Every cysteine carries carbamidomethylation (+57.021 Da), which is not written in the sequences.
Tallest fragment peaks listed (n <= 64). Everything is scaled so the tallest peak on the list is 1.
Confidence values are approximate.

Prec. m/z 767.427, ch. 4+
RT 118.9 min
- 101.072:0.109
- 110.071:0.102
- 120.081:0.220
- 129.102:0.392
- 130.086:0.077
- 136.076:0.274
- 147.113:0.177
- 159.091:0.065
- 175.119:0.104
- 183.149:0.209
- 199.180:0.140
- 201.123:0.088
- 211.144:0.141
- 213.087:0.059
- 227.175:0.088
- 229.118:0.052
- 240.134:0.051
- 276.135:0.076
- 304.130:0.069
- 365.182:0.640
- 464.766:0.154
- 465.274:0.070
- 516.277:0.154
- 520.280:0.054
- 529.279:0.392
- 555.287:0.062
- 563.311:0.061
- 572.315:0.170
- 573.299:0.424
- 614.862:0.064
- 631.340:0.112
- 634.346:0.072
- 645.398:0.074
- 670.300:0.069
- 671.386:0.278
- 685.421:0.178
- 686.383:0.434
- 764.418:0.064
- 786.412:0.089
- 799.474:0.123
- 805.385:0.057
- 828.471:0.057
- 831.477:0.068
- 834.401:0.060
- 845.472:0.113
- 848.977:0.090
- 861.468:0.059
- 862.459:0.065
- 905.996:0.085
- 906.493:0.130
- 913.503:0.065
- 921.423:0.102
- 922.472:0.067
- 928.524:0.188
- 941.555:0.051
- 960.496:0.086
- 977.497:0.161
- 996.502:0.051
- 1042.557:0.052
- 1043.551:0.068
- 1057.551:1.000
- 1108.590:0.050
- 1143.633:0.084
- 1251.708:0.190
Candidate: KTVEKEILSDINGIM[+15.9949]KPGLNAILGPTGGGK
Match probability: 90%
Modified residues: oxidation on M15
Molecular formula: C134H232N36O43S
Backbone bonds with an ion: 13 of 29
Protein match: Broad substrate specificity ATP-binding cassette transporter ABCG2 (Abcg2, Q7TMS5)
Position in protein: 56-85
What each peak is:
- 101.072:0.109 ?
- 110.071:0.102 ?
- 120.081:0.220 ?
- 129.102:0.392 y1-H2O
- 130.086:0.077 y1-NH3
- 136.076:0.274 ?
- 147.113:0.177 y1
- 159.091:0.065 ?
- 175.119:0.104 ?
- 183.149:0.209 ?
- 199.180:0.140 ?
- 201.123:0.088 ?
- 211.144:0.141 ?
- 213.087:0.059 ?
- 227.175:0.088 ?
- 229.118:0.052 ?
- 240.134:0.051 ?
- 276.135:0.076 ?
- 304.130:0.069 ?
- 365.182:0.640 ?
- 464.766:0.154 ?
- 465.274:0.070 ?
- 516.277:0.154 y6
- 520.280:0.054 ?
- 529.279:0.392 ?
- 555.287:0.062 y7-H2O
- 563.311:0.061 b15^3
- 572.315:0.170 b10^2
- 573.299:0.424 y7
- 614.862:0.064 ?
- 631.340:0.112 ?
- 634.346:0.072 ?
- 645.398:0.074 ?
- 670.300:0.069 ?
- 671.386:0.278 ?
- 685.421:0.178 ?
- 686.383:0.434 y8
- 764.418:0.064 ?
- 786.412:0.089 ?
- 799.474:0.123 y9
- 805.385:0.057 ?
- 828.471:0.057 b7
- 831.477:0.068 ?
- 834.401:0.060 ?
- 845.472:0.113 ?
- 848.977:0.090 y18^2
- 861.468:0.059 ?
- 862.459:0.065 ?
- 905.996:0.085 y19^2
- 906.493:0.130 y19^2+i
- 913.503:0.065 y27^3
- 921.423:0.102 ?
- 922.472:0.067 ?
- 928.524:0.188 ?
- 941.555:0.051 b8
- 960.496:0.086 ?
- 977.497:0.161 ?
- 996.502:0.051 ?
- 1042.557:0.052 ?
- 1043.551:0.068 ?
- 1057.551:1.000 ?
- 1108.590:0.050 ?
- 1143.633:0.084 b10
- 1251.708:0.190 y14

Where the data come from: The sample originates from Mus musculus. Sample details: genotype: wild type; material: kidney; extract: integral membrane fraction (carbonate-extracted); time: adult. Proteolytic enzyme: trypsin.